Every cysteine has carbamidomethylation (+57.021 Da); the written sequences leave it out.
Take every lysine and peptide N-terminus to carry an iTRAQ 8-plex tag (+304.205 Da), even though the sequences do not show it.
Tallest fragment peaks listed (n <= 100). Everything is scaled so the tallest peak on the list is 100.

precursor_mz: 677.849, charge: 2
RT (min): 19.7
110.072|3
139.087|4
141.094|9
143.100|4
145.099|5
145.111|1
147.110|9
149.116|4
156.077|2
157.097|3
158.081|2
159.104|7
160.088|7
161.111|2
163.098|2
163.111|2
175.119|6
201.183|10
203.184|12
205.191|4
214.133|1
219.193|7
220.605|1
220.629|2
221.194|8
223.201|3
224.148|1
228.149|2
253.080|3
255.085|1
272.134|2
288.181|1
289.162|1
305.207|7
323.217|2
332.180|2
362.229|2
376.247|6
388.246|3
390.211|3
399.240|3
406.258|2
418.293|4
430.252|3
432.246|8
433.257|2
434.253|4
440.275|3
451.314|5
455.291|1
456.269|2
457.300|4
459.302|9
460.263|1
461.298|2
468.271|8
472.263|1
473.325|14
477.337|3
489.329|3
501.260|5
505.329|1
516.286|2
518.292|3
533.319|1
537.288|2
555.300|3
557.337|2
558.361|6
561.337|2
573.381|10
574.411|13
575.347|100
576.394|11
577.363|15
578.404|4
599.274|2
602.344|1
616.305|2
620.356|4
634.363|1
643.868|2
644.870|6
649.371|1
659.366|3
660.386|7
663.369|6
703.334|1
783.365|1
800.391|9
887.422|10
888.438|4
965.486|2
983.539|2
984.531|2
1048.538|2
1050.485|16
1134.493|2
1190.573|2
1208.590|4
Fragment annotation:
ion	m/z
y1	175.119
y2	289.162
y3	390.211
y5	616.305
y6	703.334
y7	800.391
y8	887.422
b1	468.271
b2	555.300
b6	965.486
y2-NH3	272.134
y5-NH3	599.274
y7-NH3	783.365
b7-H2O	1048.538
a1	440.275
ID: YSPSPETNR
Conf.: fairly high
Could also be: n/a
Formula: C51[13C]7H91N16[15N]O20; Backbone bonds with an ion: 7 of 8; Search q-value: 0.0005; Source protein: Xaa-Pro aminopeptidase 2 (C7M84_012074, A0A423UA16); Protein positions: 327-335; Species: Penaeus vannamei; Residues the ladder does not order: P5-E6

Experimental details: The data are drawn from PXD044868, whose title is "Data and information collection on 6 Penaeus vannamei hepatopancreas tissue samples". The sample under study is from Penaeus vannamei. Recorded for this sample: material: hepatopancreas; treatment: white spot syndrome virus infection; time: 12 h post infection. The peptides come from proteins digested with trypsin. Acquisition instrument: Q Exactive HF.